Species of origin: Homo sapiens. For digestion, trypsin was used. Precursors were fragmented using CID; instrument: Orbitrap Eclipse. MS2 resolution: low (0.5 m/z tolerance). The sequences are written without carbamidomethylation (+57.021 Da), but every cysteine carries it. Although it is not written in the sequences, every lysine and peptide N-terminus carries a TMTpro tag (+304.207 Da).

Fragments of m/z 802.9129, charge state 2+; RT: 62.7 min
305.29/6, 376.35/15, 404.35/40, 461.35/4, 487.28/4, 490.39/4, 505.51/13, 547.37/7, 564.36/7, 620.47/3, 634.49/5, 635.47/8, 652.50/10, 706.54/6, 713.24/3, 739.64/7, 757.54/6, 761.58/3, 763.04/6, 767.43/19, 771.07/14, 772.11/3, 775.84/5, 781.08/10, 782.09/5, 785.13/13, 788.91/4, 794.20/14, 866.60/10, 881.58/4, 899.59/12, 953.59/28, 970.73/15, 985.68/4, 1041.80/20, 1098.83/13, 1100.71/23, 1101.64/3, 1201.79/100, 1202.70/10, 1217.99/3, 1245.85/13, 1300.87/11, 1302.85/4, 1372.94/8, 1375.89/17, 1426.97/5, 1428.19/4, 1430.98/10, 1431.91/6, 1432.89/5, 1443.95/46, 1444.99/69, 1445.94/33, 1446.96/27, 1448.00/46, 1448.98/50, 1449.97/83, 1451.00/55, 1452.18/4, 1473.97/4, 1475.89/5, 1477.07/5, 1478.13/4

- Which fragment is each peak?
  564.36 = y5 | 635.47 = y6 | 706.54 = y7 | 866.60 = y8 | 953.59 = y9 | 1100.71 = y10 | 1201.79 = y11 | 404.35 = b1 | 505.51 = b2 | 652.50 = b3 | 739.64 = b4 | 899.59 = b5 | 970.73 = b6 | 1041.80 = b7 | 1098.83 = b8 | 1245.85 = b9 | 1302.85 = b10 | 1430.98 = b11 | 490.39 = y4-17 | 547.37 = y5-17 | 634.49 = b3-18 | 881.58 = b5-18 | 376.35 = a1 | 794.20 = p-18^2+ | 1101.64 = y10 13C | 1202.70 = y11 13C | 1431.91 = b11 13C

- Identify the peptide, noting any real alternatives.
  {"VTFSCAAGFGQR": 0.99}

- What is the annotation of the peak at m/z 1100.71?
  m/z 1100.71 = y10; the last 10 residues (FSCAAGFGQR), charge 1+.

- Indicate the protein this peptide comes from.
  Dynactin subunit 1 (DCTN1, Q14203), residues 1248 to 1259.

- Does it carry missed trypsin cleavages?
  Zero.

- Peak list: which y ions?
  y5, y6, y7, y8, y9, y10 and y11.